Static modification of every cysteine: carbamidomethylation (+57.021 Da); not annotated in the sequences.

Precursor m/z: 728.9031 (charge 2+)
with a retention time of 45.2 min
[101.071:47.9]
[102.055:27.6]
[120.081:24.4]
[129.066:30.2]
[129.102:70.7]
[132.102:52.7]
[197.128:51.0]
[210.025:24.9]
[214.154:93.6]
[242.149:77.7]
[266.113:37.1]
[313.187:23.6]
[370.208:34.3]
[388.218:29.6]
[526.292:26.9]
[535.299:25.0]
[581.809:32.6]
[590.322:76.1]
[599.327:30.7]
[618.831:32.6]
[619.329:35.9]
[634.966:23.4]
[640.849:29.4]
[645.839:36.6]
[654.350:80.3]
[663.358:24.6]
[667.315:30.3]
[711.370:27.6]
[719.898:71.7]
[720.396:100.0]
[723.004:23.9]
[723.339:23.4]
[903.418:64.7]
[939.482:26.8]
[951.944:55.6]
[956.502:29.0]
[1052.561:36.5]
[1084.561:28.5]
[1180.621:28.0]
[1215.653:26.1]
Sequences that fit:
- QLAKKEEELQGAL [99%]
Mods: none
Calculated mass: 1455.7933 Da
Mass error: -1.1 ppm
Explained intensity: 65%
Source protein: Myosin-10 (MYH10, P35580)
Location: 1084-1096
Taxon: Homo sapiens
Neutral mass: 1455.792 Da
Residues the ladder does not order: Q1-L2, K4-E8, G11-A12
Identified fragments:
720.396  precursor-NH3^2
214.154  a2
654.350  b12-H2O^2
242.149  b2
590.322  b10-H2O^2
719.898  precursor-H2O^2
132.102  y1
101.071  a1
1052.561  b9-NH3
619.329  b11-NH3^2
370.208  y4-H2O
618.831  b11-H2O^2
599.327  b10^2
129.066  int(GA)
388.218  y4
956.502  b8
1180.621  b10-NH3
102.055  imm E
526.292  b9-H2O^2
939.482  b8-NH3
1215.653  y11
535.299  b9^2
663.358  b12^2
313.187  b3

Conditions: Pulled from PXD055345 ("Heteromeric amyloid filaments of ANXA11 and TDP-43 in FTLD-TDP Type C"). Species of origin: Homo sapiens. The sample: material: prefrontal cortex, sarkosyl-insoluble filament extract; clinical group: FTLD-TDP type C; extract: sarkosyl-insoluble, chymotrypsin digest; fraction: 1. Cleaved with chymotrypsin. How were the spectra acquired? On Q Exactive Plus, using HCD.